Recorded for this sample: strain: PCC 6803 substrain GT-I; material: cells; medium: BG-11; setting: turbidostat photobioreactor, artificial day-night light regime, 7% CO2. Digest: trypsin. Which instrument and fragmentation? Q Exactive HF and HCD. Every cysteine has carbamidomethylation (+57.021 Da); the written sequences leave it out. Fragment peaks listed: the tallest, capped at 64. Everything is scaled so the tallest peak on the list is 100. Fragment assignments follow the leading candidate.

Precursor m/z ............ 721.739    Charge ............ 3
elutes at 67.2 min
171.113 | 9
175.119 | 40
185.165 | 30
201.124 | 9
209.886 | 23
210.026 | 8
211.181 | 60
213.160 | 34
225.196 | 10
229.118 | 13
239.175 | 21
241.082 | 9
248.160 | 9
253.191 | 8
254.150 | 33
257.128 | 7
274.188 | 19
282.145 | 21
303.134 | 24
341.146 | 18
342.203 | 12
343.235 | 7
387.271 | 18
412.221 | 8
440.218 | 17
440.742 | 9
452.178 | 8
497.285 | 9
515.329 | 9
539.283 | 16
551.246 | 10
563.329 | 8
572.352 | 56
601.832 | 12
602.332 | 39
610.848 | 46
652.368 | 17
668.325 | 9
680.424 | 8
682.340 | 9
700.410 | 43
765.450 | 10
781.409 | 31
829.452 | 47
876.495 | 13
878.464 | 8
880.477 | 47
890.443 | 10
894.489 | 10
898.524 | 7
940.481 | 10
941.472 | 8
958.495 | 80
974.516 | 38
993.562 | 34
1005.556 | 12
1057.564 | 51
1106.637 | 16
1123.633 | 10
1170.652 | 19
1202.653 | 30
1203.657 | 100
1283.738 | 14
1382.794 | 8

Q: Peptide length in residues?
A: It contains 19 residues.

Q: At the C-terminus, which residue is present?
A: Arginine (R)

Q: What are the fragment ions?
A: {"y1+": 175.119, "a2+": 185.165, "int. VE-CO": 201.124, "b2+": 213.160, "int. VE": 229.118, "y2+": 274.188, "int. PQD": 341.146, "b3+": 342.203, "y3+": 387.271, "int. PQDV": 440.218, "y4+": 515.329, "int. PQDVV": 539.283, "y5+": 572.352, "int. PQDVVL": 652.368, "b6+": 682.340, "y6+": 700.410, "b7+": 781.409, "y7+": 829.452, "b8+": 880.477, "y8-H2O+": 940.481, "y8-NH3+": 941.472, "y8+": 958.495, "b9+": 993.562, "y9+": 1057.564, "b10+": 1106.637, "y10+": 1170.652, "y11+": 1283.738, "y12+": 1382.794}

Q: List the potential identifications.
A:
  IVEPQDVVLLVEEQGQLVR (confident, 99%)

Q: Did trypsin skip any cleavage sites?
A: No, none.

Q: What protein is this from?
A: Slr0914 protein (slr0914, Q55378), residues 524 to 542.

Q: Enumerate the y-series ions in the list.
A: y1, y2, y3, y4, y5, y6, y7, y8, y9, y10, y11 and y12.